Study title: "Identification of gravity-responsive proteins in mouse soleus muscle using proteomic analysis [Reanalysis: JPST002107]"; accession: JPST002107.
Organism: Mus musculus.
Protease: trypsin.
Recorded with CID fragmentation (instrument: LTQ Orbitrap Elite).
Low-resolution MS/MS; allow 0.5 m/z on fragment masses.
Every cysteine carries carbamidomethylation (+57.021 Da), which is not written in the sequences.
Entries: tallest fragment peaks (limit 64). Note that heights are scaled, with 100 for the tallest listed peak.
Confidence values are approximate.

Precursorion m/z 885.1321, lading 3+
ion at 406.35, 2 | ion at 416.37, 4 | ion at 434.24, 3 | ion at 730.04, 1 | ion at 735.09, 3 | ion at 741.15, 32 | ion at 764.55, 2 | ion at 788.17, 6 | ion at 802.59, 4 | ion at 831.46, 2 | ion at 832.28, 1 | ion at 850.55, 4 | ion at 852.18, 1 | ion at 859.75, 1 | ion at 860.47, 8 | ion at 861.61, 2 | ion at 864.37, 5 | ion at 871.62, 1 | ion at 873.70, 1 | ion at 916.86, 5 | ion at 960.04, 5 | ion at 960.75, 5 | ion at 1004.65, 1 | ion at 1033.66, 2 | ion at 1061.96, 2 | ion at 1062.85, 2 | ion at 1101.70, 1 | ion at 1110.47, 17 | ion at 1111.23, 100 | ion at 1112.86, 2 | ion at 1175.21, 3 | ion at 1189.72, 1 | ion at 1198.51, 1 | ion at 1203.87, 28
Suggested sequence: TFGGAPGFSLGSPLSSPVFPR(me)AGFGTK
ID confidence: very low
Alternatives: none
Explained peaks: 741.15 is y22^3+, 788.17 is y15^2+, 802.59 is y25^3+, 831.46 is y16^2+, 916.86 is y18^2+, 960.04 is y19^2+, 1033.66 is y20^2+, 1110.47 is y22^2+, 1203.87 is b25^2+